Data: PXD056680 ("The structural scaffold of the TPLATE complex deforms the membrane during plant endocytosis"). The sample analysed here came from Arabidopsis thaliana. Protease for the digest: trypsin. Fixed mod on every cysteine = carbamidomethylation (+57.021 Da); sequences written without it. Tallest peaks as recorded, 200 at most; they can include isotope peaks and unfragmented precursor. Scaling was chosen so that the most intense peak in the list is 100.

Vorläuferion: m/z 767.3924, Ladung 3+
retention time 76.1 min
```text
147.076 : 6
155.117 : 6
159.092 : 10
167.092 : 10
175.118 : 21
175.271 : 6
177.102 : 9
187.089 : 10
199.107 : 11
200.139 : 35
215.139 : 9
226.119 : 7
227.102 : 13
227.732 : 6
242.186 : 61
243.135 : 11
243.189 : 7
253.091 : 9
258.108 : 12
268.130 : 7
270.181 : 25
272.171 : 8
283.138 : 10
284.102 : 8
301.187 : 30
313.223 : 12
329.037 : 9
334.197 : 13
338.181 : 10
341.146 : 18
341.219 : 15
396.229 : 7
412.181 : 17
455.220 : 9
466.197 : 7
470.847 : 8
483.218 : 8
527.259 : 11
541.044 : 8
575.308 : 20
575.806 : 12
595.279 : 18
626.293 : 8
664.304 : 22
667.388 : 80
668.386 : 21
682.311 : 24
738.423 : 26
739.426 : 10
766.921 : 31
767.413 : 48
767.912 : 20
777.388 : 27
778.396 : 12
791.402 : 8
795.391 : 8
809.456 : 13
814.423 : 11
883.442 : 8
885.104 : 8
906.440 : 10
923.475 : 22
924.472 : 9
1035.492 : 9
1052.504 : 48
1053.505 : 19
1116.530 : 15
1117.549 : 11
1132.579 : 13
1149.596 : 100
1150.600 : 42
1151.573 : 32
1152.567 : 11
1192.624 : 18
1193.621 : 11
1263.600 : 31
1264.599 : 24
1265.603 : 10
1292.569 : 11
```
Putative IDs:
  DHQTLSIQEVPENAAPGQLPR (confidence 99%)
Chemical formula: C98H158N30O34
Precursor mass error: -0.1 ppm
Explained intensity: 55%
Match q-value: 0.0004
Stretches of unproven order: D1-H2, Q3-L5, P11-N13, P16-L19
What each peak is:
- 175.118: y1
- 199.107: int PE-CO
- 215.139: int TL
- 226.119: int APG
- 227.102: int PE
- 253.091: b2
- 258.108: int QE
- 272.171: y2
- 283.138: int PGQ
- 334.197: y6²⁺
- 341.146: int PEN
- 412.181: int PENA
- 483.218: int PENAA
- 575.308: y11²⁺
- 575.806: y11²⁺+i
- 595.279: b5
- 664.304: b6-H2O
- 667.388: y6
- 668.386: y6+i
- 682.311: b6
- 738.423: y7
- 739.426: y7+i
- 777.388: b7-H2O
- 778.396: b7-H2O+i
- 795.391: b7
- 809.456: y8
- 906.440: b8-NH3
- 923.475: b8
- 924.472: b8+i
- 1035.492: b9-NH3
- 1052.504: b9
- 1053.505: b9+i
- 1132.579: y11-NH3
- 1149.596: y11
- 1150.600: y11+i
- 1151.573: b10
- 1152.567: b10+i